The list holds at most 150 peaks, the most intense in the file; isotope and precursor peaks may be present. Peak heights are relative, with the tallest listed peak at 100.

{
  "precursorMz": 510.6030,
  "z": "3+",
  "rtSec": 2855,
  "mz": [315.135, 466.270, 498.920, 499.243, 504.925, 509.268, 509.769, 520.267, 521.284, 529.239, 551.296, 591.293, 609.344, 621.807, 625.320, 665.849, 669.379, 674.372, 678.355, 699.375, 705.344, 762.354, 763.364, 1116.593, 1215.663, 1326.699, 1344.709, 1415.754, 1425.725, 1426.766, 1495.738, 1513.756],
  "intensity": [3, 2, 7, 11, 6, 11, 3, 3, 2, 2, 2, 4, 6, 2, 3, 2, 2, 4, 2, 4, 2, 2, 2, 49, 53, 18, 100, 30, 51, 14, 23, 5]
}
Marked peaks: 591.293: y5 | 705.344: y6 +N | 762.354: y7 +G | 1116.593: y10 +VRV | 1215.663: y11 +V | 1344.709: y12 +E | 1415.754: y13 +A | 315.135: b3 +NAE | 669.379: b6 +VVR | 678.355: b13^2+ | 1326.699: y12-H2O | 699.375: y13-H2O^2+ | 504.925: parent-NH3^3+ | 763.364: y7 isotope
Candidates, best first:
  NAEVVRVGNDGIMR (prob. 0.99)
Calculated mass: 1528.7780 Da
Intensity explained: 64%
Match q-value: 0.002
Protein match: Tail fiber protein (A0A6M4B7C7)
Residues: 114-127
Measured neutral mass: 1528.787 Da
Residues the ladder does not order: V5-R6, D10-M13

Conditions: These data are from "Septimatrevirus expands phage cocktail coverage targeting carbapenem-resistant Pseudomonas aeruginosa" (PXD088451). Enzyme: trypsin. Data were collected on timsTOF HT.